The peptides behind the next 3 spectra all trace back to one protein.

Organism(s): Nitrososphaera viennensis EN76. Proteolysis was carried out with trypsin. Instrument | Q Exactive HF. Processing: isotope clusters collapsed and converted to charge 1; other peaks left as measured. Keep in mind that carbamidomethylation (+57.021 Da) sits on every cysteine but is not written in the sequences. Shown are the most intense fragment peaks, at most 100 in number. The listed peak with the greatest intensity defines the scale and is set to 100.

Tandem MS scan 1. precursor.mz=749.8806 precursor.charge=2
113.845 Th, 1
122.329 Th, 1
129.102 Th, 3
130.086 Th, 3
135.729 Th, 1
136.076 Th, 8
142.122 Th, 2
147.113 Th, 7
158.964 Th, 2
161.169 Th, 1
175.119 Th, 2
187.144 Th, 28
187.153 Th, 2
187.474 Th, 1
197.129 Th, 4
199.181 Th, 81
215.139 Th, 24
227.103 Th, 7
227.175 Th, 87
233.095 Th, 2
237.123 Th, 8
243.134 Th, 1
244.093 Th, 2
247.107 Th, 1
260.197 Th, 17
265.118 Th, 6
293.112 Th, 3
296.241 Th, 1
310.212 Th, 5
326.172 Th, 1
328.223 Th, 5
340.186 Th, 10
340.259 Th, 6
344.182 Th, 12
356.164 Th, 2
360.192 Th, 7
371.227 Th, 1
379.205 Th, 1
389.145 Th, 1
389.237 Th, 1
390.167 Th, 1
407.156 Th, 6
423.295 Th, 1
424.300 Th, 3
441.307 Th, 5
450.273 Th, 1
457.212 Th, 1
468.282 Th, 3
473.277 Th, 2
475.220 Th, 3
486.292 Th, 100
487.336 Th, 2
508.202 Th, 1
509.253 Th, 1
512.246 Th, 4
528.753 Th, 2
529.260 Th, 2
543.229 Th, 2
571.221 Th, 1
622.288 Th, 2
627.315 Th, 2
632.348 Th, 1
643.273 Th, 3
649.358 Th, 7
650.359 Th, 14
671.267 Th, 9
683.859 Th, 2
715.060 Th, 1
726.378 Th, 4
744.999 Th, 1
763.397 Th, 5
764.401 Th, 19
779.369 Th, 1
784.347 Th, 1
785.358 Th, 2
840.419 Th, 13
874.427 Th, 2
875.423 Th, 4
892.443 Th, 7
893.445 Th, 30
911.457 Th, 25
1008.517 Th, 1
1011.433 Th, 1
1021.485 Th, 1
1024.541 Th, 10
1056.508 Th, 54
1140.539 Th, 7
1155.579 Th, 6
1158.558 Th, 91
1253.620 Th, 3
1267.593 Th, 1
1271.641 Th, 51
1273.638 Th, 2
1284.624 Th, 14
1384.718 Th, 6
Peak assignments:
893.445 → y8-H2O+
187.144 → a2+
911.457 → y8+
215.139 → b2+
1284.624 → y11+
840.419 → y7+
344.182 → b3+
1024.541 → y9+
136.076 → Imm-Y
1155.579 → y10+
726.378 → y6+
512.246 → y4+
197.129 → b2-H2O+
475.220 → b4+
175.119 → y1+
874.427 → b8+
457.212 → b4-H2O+
326.172 → b3-H2O+
1267.593 → y11-NH3+
Sequences that fit:
* TIEMLANTISYSR (99%)

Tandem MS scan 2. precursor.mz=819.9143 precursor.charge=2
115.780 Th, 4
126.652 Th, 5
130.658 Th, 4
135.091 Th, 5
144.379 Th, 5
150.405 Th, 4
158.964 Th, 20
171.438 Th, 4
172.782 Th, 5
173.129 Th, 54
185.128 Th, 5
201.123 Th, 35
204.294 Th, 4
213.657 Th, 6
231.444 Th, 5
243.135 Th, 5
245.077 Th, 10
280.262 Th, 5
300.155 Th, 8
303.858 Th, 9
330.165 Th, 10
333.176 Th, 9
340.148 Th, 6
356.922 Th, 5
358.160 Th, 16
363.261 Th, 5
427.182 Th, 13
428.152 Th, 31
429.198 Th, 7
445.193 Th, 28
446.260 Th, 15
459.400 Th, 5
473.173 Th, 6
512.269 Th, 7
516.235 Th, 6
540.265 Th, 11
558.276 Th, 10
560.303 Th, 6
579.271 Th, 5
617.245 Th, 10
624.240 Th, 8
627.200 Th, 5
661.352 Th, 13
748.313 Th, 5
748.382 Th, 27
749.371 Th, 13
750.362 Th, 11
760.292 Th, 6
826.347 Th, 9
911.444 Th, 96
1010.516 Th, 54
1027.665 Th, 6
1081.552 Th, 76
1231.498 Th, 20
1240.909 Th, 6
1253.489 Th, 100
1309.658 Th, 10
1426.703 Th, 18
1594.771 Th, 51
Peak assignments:
911.444 → y8+
1081.552 → y10+
1010.516 → y9+
173.129 → a2+
201.123 → b2+
445.193 → b4+
748.382 → y7+
358.160 → LED internal
446.260 → y4+
427.182 → b4-H2O+
661.352 → y6+
540.265 → b5-H2O+
1309.658 → y12+
245.077 → ED internal
330.165 → b3+
558.276 → b5+
333.176 → y3+
300.155 → DLA internal
429.198 → EDLA internal
560.303 → y5+
340.148 → LED-H2O internal
185.128 → LA internal
243.135 → LE internal
Sequences that fit:
* SLEDLAVYSTNLGEK (99%)

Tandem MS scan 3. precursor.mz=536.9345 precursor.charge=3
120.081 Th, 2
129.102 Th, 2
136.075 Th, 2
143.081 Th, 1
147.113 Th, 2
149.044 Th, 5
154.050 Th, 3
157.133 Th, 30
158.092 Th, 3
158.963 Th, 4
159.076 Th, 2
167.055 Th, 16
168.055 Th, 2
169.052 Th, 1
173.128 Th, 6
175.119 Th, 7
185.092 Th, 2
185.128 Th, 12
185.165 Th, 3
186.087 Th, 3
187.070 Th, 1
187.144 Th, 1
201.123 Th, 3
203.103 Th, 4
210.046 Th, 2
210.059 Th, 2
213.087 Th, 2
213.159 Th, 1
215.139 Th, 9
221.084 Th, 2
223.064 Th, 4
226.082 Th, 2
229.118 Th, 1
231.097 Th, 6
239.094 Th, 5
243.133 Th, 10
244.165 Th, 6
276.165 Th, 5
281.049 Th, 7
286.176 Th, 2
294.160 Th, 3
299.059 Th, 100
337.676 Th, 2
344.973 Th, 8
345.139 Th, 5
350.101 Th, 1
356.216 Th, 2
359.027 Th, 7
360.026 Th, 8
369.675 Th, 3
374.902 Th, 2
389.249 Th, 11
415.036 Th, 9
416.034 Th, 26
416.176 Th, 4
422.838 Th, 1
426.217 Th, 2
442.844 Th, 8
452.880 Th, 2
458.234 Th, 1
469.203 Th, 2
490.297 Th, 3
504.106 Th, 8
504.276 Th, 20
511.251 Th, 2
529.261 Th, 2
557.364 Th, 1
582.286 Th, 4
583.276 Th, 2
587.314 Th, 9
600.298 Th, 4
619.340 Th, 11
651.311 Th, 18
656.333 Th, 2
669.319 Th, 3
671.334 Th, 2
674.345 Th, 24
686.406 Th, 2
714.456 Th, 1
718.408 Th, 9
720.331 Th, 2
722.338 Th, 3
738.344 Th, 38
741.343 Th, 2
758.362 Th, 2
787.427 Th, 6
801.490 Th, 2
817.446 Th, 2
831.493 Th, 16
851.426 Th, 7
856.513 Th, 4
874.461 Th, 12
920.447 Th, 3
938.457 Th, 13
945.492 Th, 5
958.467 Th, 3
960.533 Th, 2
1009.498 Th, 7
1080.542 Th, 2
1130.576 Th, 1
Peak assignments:
738.344 → y6+
157.133 → a2+
674.345 → y6-CH4SO+
504.276 → y4+
651.311 → y5+
938.457 → y8+
874.461 → y8-CH4SO+
185.128 → b2+
389.249 → y3+
587.314 → y5-CH4SO+
1009.498 → y9+
175.119 → y1+
851.426 → y7+
787.427 → y7-CH4SO+
945.492 → y9-CH4SO+
345.139 → TEN internal
276.165 → y2+
416.176 → TENA internal
600.298 → b6+
582.286 → b6-H2O+
158.092 → y1-NH3+
920.447 → y8-H2O+
369.675 → y6++
529.261 → b5+
720.331 → y6-H2O+
286.176 → b3+
511.251 → b5-H2O+
337.676 → y6-CH4SO++
426.217 → y7++
741.343 → b8-NH3+
1080.542 → y10+
583.276 → b6-NH3+
758.362 → b8+
671.334 → b7+
350.101 → SM(+15.99)D internal
1130.576 → y11-CH4SO+
Sequences that fit:
* ALTENAASLSM(+15.99)DLTR (99%)

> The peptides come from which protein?
A-type ATP synthase subunit I (atpI, A0A060HN12).

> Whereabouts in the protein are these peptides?
ALTENAASLSMDLTR (141-155), SLEDLAVYSTNLGEK (180-194), TIEMLANTISYSR (607-619).

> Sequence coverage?
They cover 43 of 711 residues (6%).